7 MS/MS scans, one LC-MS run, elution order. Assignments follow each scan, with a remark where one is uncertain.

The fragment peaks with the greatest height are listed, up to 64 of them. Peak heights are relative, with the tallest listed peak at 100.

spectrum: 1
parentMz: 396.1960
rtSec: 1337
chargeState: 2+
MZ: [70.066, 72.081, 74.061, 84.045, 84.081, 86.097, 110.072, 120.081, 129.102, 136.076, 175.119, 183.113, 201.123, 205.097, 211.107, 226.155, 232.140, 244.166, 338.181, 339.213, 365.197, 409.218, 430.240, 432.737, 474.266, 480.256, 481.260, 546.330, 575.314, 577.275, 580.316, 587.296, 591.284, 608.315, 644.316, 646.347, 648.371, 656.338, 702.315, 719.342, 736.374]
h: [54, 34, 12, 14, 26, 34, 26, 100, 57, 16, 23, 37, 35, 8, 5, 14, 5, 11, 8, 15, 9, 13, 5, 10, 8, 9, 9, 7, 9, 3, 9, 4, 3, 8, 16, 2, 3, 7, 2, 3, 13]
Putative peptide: FGM(ox)TPSK(+8) (0.30); or none of these (0.70)
What each peak is: 339.213 is y3, 587.296 is y5, 644.316 is y6, 205.097 is b2, 580.316 is y6-CH4SO, 70.066 is imm P, 74.061 is imm T, 120.081 is imm F

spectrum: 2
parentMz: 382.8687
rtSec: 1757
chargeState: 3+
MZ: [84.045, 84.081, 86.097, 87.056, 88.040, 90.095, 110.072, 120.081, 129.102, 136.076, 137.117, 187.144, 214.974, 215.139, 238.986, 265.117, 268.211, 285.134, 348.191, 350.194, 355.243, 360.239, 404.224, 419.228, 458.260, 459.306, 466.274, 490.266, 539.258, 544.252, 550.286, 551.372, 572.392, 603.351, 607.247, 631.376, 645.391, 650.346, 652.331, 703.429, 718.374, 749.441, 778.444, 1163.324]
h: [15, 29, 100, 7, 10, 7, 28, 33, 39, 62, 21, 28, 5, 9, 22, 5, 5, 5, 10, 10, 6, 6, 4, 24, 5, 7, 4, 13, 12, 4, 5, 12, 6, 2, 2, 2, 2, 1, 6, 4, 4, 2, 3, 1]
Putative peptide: YEK(+8)DIAAYR(+10) (0.80); or none of these (0.20)
What each peak is: 348.191 is y2, 419.228 is y3, 490.266 is y4, 603.351 is y5, 718.374 is y6, 544.252 is b4, 265.117 is a2, 84.045 is imm E-H2O, 86.097 is imm L/I, 88.040 is imm D, 136.076 is imm Y

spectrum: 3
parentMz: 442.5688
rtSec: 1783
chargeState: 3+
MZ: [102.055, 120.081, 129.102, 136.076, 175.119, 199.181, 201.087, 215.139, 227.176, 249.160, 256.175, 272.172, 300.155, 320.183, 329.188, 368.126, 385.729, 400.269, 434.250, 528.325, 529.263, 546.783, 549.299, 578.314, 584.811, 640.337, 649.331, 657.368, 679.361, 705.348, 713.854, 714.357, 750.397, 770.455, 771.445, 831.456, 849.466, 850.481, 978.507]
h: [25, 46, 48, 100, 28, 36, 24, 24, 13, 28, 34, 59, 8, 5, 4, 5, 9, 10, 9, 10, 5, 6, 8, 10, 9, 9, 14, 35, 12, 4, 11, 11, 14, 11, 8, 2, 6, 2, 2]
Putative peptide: YLAEVATGDDK(+8)K(+8) (0.80); or none of these (0.20)
What each peak is: 578.314 is y5, 679.361 is y6, 750.397 is y7, 849.466 is y8, 978.507 is y9, 831.456 is y8-H2O, 249.160 is a2, 300.155 is internal-AEV, 102.055 is imm E, 136.076 is imm Y

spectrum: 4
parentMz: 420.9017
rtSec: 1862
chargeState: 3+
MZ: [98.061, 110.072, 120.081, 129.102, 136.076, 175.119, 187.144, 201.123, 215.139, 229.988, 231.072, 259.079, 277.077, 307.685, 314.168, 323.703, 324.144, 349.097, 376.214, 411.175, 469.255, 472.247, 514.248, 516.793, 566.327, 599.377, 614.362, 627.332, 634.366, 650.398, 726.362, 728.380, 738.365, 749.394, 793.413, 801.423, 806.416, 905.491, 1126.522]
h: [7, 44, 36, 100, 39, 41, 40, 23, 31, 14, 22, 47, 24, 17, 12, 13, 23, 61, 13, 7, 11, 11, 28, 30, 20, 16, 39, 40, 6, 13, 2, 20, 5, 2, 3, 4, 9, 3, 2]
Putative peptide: IIEVGDTPK(+8)DR(+10) (0.45); or none of these (0.55)
What each peak is: 634.366 is y5, 749.394 is y6, 806.416 is y7, 905.491 is y8, 627.332 is b6, 728.380 is b7

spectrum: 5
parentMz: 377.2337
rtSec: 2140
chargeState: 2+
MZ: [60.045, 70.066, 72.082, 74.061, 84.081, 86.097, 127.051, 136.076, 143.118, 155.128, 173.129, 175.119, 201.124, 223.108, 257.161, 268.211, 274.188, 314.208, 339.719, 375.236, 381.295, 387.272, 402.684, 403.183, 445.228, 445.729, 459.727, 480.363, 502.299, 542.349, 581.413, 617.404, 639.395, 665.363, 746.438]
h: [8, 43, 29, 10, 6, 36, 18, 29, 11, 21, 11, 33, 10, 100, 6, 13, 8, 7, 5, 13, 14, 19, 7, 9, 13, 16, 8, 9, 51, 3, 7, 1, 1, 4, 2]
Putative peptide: GDTVLLK(+8) (0.90)
Formula: C27[13C]6H60N6[15N]2O11
Precursor error: +0.7 ppm
Explained intensity: 26%
Order not fixed by the main ion series: G1-D2
What each peak is: 155.128 is y1, 268.211 is y2, 381.295 is y3, 480.363 is y4, 581.413 is y5, 339.719 is y6-H2O^2+, 314.208 is internal-TVL, 72.082 is imm V, 74.061 is imm T, 86.097 is imm L/I

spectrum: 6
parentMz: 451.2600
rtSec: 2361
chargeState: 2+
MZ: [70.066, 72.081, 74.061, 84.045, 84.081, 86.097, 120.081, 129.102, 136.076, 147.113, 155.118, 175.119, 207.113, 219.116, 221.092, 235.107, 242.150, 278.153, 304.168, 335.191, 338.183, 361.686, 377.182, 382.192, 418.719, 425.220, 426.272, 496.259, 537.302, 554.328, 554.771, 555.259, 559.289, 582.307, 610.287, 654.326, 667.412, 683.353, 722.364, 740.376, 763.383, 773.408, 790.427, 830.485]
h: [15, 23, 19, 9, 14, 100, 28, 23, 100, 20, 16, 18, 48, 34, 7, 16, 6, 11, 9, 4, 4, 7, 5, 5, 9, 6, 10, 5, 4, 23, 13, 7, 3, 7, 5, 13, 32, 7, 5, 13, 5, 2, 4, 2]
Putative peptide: AYLQQLR(+10) (0.75); or none of these (0.25)
What each peak is: 426.272 is y3, 554.328 is y4, 667.412 is y5, 235.107 is b2, 537.302 is y4-NH3, 207.113 is a2, 242.150 is internal-LQ, 84.045 is imm Q-NH3, 86.097 is imm L/I, 136.076 is imm Y

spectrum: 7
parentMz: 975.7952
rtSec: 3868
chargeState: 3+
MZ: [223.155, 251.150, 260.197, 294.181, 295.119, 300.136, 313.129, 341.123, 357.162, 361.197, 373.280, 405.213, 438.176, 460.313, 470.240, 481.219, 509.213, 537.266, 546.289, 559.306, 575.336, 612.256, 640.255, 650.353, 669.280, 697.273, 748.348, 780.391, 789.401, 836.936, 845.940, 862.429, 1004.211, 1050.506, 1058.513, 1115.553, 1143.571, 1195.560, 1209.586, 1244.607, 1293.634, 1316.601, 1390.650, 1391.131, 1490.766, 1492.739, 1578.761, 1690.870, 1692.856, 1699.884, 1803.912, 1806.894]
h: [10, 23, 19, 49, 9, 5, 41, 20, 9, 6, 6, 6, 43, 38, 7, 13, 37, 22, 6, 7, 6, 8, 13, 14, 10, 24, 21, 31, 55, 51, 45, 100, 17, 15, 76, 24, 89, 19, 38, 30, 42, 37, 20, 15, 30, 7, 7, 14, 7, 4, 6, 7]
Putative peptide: D(-h2o)GWPAMGIHGDKSQQERDWVLNEFK (0.40); or none of these (0.60)
What each peak is: 294.181 is y2, 537.266 is y4, 650.353 is y5, 1050.506 is y8, 1806.894 is y14, 1058.513 is y17^2+, 1143.571 is y19^2+, 1244.607 is y21^2+, 341.123 is b3, 438.176 is b4, 509.213 is b5, 640.255 is b6, 697.273 is b7, 1316.601 is b23^2+, 405.213 is y3-H2O, 313.129 is a3, 481.219 is a5, 612.256 is a6, 669.280 is a7, 223.155 is internal-IH-CO, 251.150 is internal-IH, 300.136 is internal-PAM, 470.240 is internal-PAMGI

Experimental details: organism=Mus musculus. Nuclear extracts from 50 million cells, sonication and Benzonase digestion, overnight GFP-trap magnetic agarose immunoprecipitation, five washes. Sample details: material: nuclear extract; extract: GFP-trap immunoprecipitate. The protease used was trypsin. Measured on Q Exactive HF-X (HCD).